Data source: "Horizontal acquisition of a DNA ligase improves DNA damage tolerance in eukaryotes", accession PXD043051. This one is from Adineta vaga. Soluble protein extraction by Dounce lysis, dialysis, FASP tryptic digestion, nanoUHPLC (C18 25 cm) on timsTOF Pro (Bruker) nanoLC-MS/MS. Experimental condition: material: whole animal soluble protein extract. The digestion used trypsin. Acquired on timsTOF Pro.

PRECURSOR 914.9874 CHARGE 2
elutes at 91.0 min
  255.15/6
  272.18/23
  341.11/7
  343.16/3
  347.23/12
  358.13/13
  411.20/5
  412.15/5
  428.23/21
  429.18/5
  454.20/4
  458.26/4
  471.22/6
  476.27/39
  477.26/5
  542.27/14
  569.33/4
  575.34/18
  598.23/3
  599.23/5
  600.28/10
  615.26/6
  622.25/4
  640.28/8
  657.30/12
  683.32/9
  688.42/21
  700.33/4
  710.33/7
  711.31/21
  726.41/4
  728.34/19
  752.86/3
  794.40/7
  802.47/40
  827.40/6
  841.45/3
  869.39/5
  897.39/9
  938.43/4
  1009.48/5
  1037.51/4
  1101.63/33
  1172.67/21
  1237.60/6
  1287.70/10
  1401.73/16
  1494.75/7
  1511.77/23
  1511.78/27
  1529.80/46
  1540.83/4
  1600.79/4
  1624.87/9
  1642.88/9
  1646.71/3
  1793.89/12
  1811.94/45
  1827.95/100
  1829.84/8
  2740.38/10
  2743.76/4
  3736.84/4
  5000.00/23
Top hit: WLQNDAWLNLVELSK
Estimated probability: 99%
PTMs: none | Monoisotopic mass: 1827.9519 Da | Error: +4.5 ppm | Backbone bonds with an ion: 11 of 14 | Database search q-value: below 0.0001 | Measured neutral mass: 1827.960 Da
Fragment annotation: 1529.80 is y(13), 802.47 is y(7), 476.27 is y(4), 1101.63 is y(9), 1511.78 is y(13)-18, 272.18 is a(2), 711.31 is b(6)-17, 1172.67 is y(10), 688.42 is y(6), 428.23 is b(3), 728.34 is b(6), 575.34 is y(5), 1401.73 is y(12), 542.27 is b(4), 358.13 is QND internal, 657.30 is b(5), 347.23 is y(3), 1287.70 is y(11), 897.39 is b(7)-17, 1624.87 is y(14)-18, 1642.88 is y(14), 640.28 is b(5)-17, 710.33 is b(6)-18, 1237.60 is b(10)-17, 471.22 is LQND internal, 1009.48 is b(8)-18, 411.20 is b(3)-17, 458.26 is y(4)-18